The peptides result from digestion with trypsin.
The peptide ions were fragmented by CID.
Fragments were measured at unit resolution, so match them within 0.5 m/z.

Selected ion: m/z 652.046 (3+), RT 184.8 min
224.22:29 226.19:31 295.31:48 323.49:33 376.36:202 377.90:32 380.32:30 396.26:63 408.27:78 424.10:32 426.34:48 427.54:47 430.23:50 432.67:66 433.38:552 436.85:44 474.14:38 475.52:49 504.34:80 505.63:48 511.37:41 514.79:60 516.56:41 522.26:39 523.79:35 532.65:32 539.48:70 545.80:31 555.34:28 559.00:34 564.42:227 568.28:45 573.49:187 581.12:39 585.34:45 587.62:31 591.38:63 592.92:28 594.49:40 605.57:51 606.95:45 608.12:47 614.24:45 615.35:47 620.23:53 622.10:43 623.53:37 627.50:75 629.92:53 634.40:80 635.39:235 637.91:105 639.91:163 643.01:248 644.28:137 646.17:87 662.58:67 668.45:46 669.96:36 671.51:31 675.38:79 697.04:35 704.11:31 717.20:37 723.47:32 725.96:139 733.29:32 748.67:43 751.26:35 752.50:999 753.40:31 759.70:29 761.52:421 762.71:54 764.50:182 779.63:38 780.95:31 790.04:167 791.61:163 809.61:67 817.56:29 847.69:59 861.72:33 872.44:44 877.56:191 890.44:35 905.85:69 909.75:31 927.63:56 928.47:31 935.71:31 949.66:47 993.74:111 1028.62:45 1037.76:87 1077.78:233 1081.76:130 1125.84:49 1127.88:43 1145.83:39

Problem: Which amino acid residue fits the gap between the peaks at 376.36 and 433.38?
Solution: The residue mass of glycine (G) is 57.02, which matches the gap of 57.02.

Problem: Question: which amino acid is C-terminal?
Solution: Lysine (K).

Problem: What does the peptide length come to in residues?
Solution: 15 residues in total.

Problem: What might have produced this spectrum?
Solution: [+229.1629]-TVLESISSVFGTAGK[+229.1629] - 99%

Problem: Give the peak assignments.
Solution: 376.36 -> y1, 433.38 -> y2, 504.34 -> y3, 564.42 -> b9-H2O 2+, 573.49 -> b9 2+, 605.57 -> y4, 637.91 -> b10-H2O 2+, 646.17 -> precursor-H2O 3+, 662.58 -> y5, 725.96 -> b12 2+, 752.50 -> b13-H2O 2+, 761.52 -> b13 2+, 790.04 -> b14 2+, 791.61 -> y6-H2O, 809.61 -> y6, 1145.83 -> b9

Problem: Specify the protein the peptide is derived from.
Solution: 24-hydroxycholesterol 7-alpha-hydroxylase (Cyp39a1, Q9JKJ9), residues 299 to 313.